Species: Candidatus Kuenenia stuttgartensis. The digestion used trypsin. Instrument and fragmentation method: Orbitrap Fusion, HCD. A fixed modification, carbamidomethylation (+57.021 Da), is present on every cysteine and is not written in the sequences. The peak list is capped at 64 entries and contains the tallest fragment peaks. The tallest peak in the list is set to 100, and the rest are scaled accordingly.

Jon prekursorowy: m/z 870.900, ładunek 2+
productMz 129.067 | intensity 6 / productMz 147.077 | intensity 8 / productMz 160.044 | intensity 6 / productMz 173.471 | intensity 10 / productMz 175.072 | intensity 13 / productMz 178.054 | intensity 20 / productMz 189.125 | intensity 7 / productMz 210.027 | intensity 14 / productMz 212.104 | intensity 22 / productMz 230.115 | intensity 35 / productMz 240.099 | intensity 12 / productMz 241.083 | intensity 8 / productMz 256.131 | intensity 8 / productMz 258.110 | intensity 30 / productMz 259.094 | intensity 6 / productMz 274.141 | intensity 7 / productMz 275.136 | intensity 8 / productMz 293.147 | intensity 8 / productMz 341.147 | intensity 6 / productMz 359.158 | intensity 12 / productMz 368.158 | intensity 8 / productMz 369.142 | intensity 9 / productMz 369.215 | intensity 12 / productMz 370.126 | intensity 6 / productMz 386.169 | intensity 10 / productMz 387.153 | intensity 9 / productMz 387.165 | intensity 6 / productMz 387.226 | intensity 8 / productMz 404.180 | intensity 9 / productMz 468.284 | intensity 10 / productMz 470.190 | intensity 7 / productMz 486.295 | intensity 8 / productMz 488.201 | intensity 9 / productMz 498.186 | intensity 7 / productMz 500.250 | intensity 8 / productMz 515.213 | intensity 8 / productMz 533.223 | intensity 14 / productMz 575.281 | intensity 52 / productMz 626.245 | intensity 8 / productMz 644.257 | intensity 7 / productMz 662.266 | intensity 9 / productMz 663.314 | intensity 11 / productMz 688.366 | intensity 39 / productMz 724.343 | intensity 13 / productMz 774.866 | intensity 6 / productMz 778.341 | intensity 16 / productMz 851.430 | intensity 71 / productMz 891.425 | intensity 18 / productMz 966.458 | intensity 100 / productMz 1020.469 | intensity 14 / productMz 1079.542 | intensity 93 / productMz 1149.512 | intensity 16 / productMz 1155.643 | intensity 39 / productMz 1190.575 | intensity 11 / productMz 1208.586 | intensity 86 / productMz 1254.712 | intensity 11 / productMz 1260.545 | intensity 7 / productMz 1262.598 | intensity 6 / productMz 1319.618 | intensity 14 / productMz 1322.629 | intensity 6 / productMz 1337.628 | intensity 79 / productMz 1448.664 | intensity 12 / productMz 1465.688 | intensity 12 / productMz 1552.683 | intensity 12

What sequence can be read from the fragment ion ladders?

Precursor m/z = 870.900, charge = 2+, neutral mass = 1739.785 Da.

y ladder, starting at 19.018 for water plus a proton, read from the C-terminus:
y2 189.125: +170.107 = possibly A + V, or G + L/I (order not shown)
y(n) 575.281: +386.156 = a gap, not read here
y(n) 688.366: +113.085 = L/I
y(n) 851.430: +163.064 = Y
y(n) 966.458: +115.028 = D
y(n) 1079.542: +113.084 = L/I
y(n) 1208.586: +129.044 = E
y(n) 1337.628: +129.042 = E
y(n) 1465.688: +128.060 = Q
What is left from the last y ion to MH+: 275.10 = possibly M(+15.99) + Q (order not shown)

b series, N-terminal end first, starting from the mass of a proton (1.007):
b2 175.072: +174.065 = possibly S + S
b4 404.180: +229.108 = possibly Q + T (order not shown)
b5 533.223: +129.043 = E
b6 662.266: +129.043 = E
b(n) 1322.629: +660.363 = a gap, not read here
b(n) 1552.683: +230.054 = possibly D + D
From the final b ion to the whole peptide (MH+ minus water): 170.10 = possibly A + V, or G + L/I (order not shown)

Across the two ladders, b 175.072 to the complement of y 1465.688: 101.04 = T
Across the two ladders, b 1322.629 to the complement of y 575.281: 156.11 = R

Partial sequence: [174.065]TQEELDYLR[230.054][170.107]. L is written for L/I.

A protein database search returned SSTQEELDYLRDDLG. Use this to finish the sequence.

174.065 Da is SS, whose residues add up to 174.064.
230.054 Da is DD, whose residues add up to 230.054.
170.107 Da is LG, whose residues add up to 170.106.
Its calculated mass is 1739.785 Da, and the precursor gives 1739.785.

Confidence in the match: almost certain
Peaks accounted for:
966.458: y8
1079.542: y9
1208.586: y10
1337.628: y11
851.430: y7
575.281: y5
688.366: y6
230.115: int(TQ)
258.110: b3-H2O
212.104: int(TQ-H2O)
533.223: b5
1319.618: y11-H2O
724.343: y12-H2O++
175.072: b2
1552.683: b13
1448.664: y12-NH3
359.158: int(TQE)
1465.688: y12
1190.575: y10-H2O
386.169: b4-H2O
387.153: b4-NH3
662.266: b6
404.180: b4
488.201: int(TQEE)
241.083: int(EE-H2O)
515.213: b5-H2O
147.077: a2
500.250: int(LRDD)
644.257: b6-H2O
189.125: y2
341.147: int(TQE-H2O)
387.165: int(RDD)
1322.629: b11
774.866: y13-H2O++
259.094: int(EE)